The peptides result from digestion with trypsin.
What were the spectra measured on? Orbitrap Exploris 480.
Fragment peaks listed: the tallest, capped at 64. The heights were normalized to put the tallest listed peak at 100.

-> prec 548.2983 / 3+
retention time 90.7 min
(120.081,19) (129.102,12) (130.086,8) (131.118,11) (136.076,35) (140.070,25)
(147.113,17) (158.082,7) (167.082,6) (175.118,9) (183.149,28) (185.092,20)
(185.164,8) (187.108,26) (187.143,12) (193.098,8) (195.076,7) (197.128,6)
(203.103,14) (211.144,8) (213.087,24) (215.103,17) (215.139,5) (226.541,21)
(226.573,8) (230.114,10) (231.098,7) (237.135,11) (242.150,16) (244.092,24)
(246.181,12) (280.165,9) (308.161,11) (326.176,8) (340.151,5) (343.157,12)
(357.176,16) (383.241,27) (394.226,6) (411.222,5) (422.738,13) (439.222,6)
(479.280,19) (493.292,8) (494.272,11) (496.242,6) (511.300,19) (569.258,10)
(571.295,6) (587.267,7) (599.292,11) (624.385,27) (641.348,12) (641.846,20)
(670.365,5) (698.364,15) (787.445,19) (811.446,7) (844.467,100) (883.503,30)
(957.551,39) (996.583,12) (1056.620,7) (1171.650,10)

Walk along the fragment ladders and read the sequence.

The precursor sits at m/z 548.2983 with charge 3+, so the neutral mass is 1641.873 Da.

The y-ion series, read from the C-terminus, with a start of 19.018 (water plus a proton):
y1 147.113: +128.095 = K
y2 246.181: +99.068 = V
y3 383.241: +137.060 = H
y4 511.300: +128.059 = Q
y5 624.385: +113.085 = L/I
y6 787.445: +163.060 = Y
y7 844.467: +57.022 = G
y8 957.551: +113.084 = L/I
y9 1056.620: +99.069 = V
y10 1171.650: +115.030 = D
From: last y ion; to: whole peptide (MH+); difference: 471.23 = a stretch that the mass alone does not identify

For the b series, read from the N-terminus and start from a proton (1.007):
b2 231.098: +230.091 = possibly E + T, or M + V (order not shown)
b? 587.267: +356.169 = a stretch that the mass alone does not identify

Across the two ladders, b 231.098 to the complement of y 1171.650: 241.14 = possibly L/I + Q (order not shown)

From these steps alone: [230.091 Da][241.14 Da]DVLGYLQHVK. L = Leu or Ile.

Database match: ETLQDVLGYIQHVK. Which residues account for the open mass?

Gap 230.091 -> ET (230.090)
Gap 241.14 -> LQ (241.143)
Whole peptide: calculated 1641.873 Da, measured 1641.873.

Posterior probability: 99%
Fragment matches: 129.102 is y1-H2O; 130.086 is y1-NH3; 136.076 is imm(Y); 147.113 is y1; 187.108 is int(DV-CO); 187.143 is int(TL-CO); 197.128 is int(TL-H2O); 203.103 is a2; 213.087 is b2-H2O; 215.103 is int(DV); 215.139 is int(TL); 231.098 is b2; 237.135 is int(HV); 242.150 is int(LQ); 244.092 is int(QD); 246.181 is y2; 357.176 is int(LQD); 383.241 is y3; 394.226 is y6²⁺; 422.738 is y7²⁺; 479.280 is y8²⁺; 493.292 is y4-H2O; 494.272 is y4-NH3; 511.300 is y4; 569.258 is b5-H2O; 587.267 is b5; 624.385 is y5; 641.348 is y11-H2O²⁺; 641.846 is y11-NH3²⁺; 787.445 is y6; 844.467 is y7; 957.551 is y8; 1056.620 is y9; 1171.650 is y10